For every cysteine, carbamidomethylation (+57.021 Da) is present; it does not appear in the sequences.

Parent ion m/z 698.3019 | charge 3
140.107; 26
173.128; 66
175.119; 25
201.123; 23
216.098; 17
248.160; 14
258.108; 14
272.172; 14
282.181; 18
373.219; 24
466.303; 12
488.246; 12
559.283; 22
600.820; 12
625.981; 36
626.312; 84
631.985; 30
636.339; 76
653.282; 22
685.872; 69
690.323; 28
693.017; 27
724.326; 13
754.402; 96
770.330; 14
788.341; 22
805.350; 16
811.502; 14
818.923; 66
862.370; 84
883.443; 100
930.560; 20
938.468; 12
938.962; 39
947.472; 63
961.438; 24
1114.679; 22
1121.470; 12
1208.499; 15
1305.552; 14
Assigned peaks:
| m/z | ion |
|---|---|
| 175.119 | y1 +R |
| 272.172 | y2 +P |
| 373.219 | y3 +T |
| 488.246 | y4 +D |
| 559.283 | y5 +A |
| 690.323 | y6 +M |
| 805.350 | y7 +D |
| 862.370 | y8 +G |
| 961.438 | y9 +V |
| 1121.470 | y10 +C |
| 1208.499 | y11 +S |
| 1305.552 | y12 +P |
| 653.282 | y12^2+ |
| 216.098 | b2 +SQ |
| 788.341 | b8 |
| 770.330 | b8-H2O |
Assignment: SQEATEAAPSCVGDMADTPR - 99%
Modified residues: only the fixed ones
Formula: C82H133N25O35S2
Monoisotopic mass: 2091.8837 Da
Precursor mass error: +0.1 ppm
Bond coverage: 13 of 19
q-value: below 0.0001
Protein match: Septin-9 (SEPTIN9, Q9UHD8)
Neutral mass: 2091.884 Da
Order not shown by the fragments: S1-Q2, E3-A8

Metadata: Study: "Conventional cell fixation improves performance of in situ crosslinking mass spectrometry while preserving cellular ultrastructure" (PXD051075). Species listed for the study: Escherichia coli and Homo sapiens. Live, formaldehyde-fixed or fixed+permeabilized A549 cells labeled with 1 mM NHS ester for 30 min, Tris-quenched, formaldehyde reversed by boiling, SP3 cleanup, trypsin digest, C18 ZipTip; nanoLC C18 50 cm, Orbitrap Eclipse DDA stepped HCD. The sample: strain: A549; material: cells; treatment: 4% formaldehyde fixation; dose: 1 mM labeling reagent; time: 30 min labeling; medium: Ham's F-12K with 10% FBS. Protease used: trypsin. Tandem mass spectra were obtained on Orbitrap Eclipse by means of HCD fragmentation.